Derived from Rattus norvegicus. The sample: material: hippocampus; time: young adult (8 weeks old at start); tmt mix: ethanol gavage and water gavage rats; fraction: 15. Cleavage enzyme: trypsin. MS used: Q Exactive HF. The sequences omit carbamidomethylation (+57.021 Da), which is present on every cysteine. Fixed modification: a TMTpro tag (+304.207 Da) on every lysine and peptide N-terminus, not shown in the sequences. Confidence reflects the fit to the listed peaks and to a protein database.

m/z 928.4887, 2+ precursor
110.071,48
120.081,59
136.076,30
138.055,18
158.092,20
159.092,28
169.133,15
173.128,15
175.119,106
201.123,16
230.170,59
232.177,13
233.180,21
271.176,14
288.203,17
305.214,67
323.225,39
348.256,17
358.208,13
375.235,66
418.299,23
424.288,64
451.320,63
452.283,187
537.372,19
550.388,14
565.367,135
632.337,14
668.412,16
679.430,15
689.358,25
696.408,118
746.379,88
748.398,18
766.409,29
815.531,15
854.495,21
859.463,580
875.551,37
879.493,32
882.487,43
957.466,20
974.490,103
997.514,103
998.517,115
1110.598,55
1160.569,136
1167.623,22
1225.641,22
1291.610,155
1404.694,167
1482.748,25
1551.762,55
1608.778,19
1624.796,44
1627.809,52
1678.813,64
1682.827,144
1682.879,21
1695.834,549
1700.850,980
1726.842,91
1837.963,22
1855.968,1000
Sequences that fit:
1. FLMWDIGGQESLR, probability 0.99
Chemical formula: C78[13C]7H131N19[15N]2O23S | Monoisotopic mass: 1854.9623 Da | Mass error: +0.3 ppm | Share of listed intensity explained: 58% | Bond coverage: 11 of 12 | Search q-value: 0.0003 | Neutral mass: 1854.963 Da | Order taken from the database: Q9-E10
Peak identities: 1855.968 is precursor; 859.463 is y8; 452.283 is b1; 1404.694 is y12; 1291.610 is y11; 1160.569 is y10; 565.367 is b2; 696.408 is b3; 998.517 is b5 isotope; 175.119 is y1; 997.514 is b5; 974.490 is y9; 746.379 is y7; 305.214 is tag ion; 375.235 is y3; 424.288 is a1; 120.081 is imm(F); 1110.598 is b6; 882.487 is b4; 159.092 is imm(W); 689.358 is y6; 1167.623 is b7; 854.495 is a4; 957.466 is y9-NH3; 158.092 is y1-NH3; 537.372 is a2; 288.203 is y2; 668.412 is a3; 271.176 is y2-NH3; 632.337 is y5; 358.208 is y3-NH3